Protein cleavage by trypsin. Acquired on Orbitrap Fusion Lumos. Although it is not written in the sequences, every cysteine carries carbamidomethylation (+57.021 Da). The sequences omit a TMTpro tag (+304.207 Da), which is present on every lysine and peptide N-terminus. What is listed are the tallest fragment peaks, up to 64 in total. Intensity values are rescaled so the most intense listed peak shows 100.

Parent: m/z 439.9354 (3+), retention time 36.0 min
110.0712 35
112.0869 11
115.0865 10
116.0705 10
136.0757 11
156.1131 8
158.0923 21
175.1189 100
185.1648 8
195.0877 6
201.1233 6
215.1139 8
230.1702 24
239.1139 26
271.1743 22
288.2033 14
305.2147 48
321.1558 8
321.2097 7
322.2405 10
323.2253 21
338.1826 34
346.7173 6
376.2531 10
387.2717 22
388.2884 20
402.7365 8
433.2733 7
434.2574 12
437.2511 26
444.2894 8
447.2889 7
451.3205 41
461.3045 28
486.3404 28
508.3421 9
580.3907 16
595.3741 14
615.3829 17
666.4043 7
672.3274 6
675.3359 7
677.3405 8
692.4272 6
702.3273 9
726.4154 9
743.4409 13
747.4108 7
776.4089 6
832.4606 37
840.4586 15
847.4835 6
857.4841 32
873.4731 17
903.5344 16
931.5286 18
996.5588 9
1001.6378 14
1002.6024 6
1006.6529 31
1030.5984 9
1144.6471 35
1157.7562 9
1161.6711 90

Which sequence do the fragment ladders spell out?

Precursor m/z = 439.9354, charge = 3+, neutral mass = 1316.784 Da.

With water plus a proton (19.018) as the starting point, the y ladder from the C-terminus reads:
y1 175.1189: +156.1011 = R
y2 288.2033: +113.0844 = L/I
y3 387.2717: +99.0684 = V
y4 486.3404: +99.0687 = V
y5 615.3829: +129.0425 = E
y6 743.4409: +128.0580 = Q
y7 857.4841: +114.0432 = N
What is left from the last y ion to MH+: 460.31 = R with the terminal +304.21

The b ions, taken from the N-terminus, build up from a proton (1.007):
b? 832.4606: +831.4533 = a gap (residues unknown)
b? 931.5286: +99.0680 = V
b? 1030.5984: +99.0698 = V
Delta mass, final b ion to full peptide (MH+ minus water): 269.18 = perhaps L/I + R (order unknown)

Record: peptide RNQEVVLR, matched; mass 1316.785 Da, calculated. The steps do not tell L from I, so the letters chosen there are not shown by the ladders.

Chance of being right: 99%
Assignments:
112.0869,immonium R-NH3
158.0923,y1-NH3
175.1189,y1
271.1743,y2-NH3
288.2033,y2
305.2147,tag ion
387.2717,y3
434.2574,parent-NH3 3+
486.3404,y4
615.3829,y5
726.4154,y6-NH3
743.4409,y6
832.4606,b4
840.4586,y7-NH3
857.4841,y7
903.5344,a5
931.5286,b5
1002.6024,a6
1030.5984,b6